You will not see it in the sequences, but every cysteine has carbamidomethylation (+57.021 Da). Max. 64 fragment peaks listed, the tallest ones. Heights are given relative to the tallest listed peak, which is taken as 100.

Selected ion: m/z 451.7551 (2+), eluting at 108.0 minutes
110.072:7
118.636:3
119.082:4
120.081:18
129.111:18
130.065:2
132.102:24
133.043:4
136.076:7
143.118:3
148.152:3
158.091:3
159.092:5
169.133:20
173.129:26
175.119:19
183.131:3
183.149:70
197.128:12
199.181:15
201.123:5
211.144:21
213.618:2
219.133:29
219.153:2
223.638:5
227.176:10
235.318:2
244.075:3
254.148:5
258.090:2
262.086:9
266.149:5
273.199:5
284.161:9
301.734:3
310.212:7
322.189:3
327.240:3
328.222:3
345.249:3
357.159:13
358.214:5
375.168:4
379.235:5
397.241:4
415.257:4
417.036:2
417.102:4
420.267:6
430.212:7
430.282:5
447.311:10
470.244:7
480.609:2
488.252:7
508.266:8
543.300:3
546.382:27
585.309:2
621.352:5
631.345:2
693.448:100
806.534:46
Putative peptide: ILTCPVSI [confident]
Modifications: only the fixed ones; Formula: C40H71N9O12S; Mass error: +1.5 ppm; Matched intensity: 18%; Bond coverage: 6 of 7; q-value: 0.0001; Measured neutral mass: 901.496 Da; Residues whose order the peaks leave open: none
Assigned peaks:
- y2, 219.133
- y1, 132.102
- a2, 199.181
- b2, 227.176
- b4, 488.252
- b3-H2O, 310.212
- b4-H2O, 470.244
- y2-H2O, 201.123
- y4-H2O, 397.241
- immonium C(cam), 133.043
- y4, 415.257
- b3, 328.222
- b5, 585.309

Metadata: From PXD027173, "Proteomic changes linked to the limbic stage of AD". Sample origin: Homo sapiens. The sample: material: brain tissue, entorhinal cortex; clinical group: Alzheimer's disease (Braak stage III-IV); extract: NAS-d3 chemical acetylation, unenriched peptides (global proteome and acetylome). Protease used: trypsin. Instrument: Q Exactive HF; fragmentation: HCD.